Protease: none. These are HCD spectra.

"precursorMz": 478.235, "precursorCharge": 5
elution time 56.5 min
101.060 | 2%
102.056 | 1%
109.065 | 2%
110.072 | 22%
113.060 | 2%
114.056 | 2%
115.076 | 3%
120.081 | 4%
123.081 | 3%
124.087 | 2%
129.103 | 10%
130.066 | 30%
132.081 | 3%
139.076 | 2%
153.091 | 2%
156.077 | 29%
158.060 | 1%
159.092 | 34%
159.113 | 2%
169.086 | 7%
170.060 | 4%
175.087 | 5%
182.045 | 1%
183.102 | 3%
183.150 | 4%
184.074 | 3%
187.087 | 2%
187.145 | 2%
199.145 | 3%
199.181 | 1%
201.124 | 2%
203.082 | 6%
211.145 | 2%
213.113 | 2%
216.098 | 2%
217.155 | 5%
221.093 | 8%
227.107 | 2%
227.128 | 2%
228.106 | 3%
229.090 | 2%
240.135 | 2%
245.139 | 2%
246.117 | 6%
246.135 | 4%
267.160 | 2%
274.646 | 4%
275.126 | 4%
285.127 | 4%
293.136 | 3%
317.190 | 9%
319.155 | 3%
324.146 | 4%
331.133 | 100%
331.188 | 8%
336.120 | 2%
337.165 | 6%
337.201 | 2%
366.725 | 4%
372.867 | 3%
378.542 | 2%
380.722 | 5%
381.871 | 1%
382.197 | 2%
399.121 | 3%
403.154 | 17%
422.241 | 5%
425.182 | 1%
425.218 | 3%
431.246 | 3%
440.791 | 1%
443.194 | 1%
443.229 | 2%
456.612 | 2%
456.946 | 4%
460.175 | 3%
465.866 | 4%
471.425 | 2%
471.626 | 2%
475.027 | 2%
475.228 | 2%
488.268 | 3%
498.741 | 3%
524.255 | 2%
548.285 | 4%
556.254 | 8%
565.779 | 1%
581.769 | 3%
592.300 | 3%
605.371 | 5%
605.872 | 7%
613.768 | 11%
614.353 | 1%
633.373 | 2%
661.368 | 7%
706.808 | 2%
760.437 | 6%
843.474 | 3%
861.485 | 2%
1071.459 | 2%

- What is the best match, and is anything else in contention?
    PIEHGIITNWDDM[+15.9949]EKIWHH, probability 0.99

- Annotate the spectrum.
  {"102.056": "immonium E", "110.072": "immonium H", "156.077": "y1", "159.092": "immonium W", "183.150": "a2", "211.145": "b2", "275.126": "y2-18", "293.136": "y2", "380.722": "b7(2+)", "422.241": "b8-18(2+)", "425.218": "y6(2+)", "431.246": "b8(2+)", "488.268": "b9(2+)", "498.741": "y7(2+)", "524.255": "y8-64(2+)", "556.254": "y8(2+)", "581.769": "y9-64(2+)", "592.300": "y4", "613.768": "y9(2+)", "706.808": "y10(2+)", "760.437": "b7", "843.474": "b8-18", "861.485": "b8"}

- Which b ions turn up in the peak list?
  b2, b7, b8 and b9.